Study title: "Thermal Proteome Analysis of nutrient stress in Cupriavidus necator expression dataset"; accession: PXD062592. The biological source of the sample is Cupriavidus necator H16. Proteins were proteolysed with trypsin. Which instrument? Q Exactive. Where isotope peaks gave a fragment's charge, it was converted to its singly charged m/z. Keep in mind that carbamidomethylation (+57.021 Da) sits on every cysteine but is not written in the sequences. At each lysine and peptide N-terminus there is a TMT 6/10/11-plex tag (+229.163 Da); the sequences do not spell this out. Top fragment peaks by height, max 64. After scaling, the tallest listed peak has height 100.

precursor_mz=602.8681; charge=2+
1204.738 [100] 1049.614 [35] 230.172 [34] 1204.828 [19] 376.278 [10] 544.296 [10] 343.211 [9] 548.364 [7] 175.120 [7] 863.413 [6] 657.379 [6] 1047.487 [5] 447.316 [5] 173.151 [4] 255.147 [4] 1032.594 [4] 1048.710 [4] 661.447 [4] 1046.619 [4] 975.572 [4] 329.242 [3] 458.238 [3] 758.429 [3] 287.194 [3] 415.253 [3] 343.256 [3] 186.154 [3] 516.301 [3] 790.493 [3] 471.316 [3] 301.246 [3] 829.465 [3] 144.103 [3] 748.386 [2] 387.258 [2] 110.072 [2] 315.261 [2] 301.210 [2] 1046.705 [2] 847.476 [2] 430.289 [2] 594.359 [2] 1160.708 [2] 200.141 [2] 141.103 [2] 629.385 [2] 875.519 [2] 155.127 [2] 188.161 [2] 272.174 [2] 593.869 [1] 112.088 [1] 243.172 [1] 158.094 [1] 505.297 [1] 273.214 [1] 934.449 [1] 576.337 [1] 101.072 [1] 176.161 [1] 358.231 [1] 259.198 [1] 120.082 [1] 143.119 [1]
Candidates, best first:
* GQEITAK (99%)
Modified residues: only the fixed ones | Monoisotopic mass: 1203.7229 Da | Mass error: -1.0 ppm | Share of listed intensity explained: 56% | Backbone bonds with an ion: 6 of 6 | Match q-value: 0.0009 | Protein's organism: Cupriavidus necator
Annotation:
  101.072 imm. Q
  230.172 whole tag
  259.198 a1
  287.194 b1
  376.278 y1
  387.258 a2
  415.253 b2
  430.289 y2-NH3
  447.316 y2
  516.301 a3
  544.296 b3
  548.364 y3
  593.869 prec-H2O++
  594.359 prec-NH3++
  629.385 a4
  657.379 b4
  661.447 y4
  758.429 b5
  790.493 y5
  829.465 b6
  1204.738 prec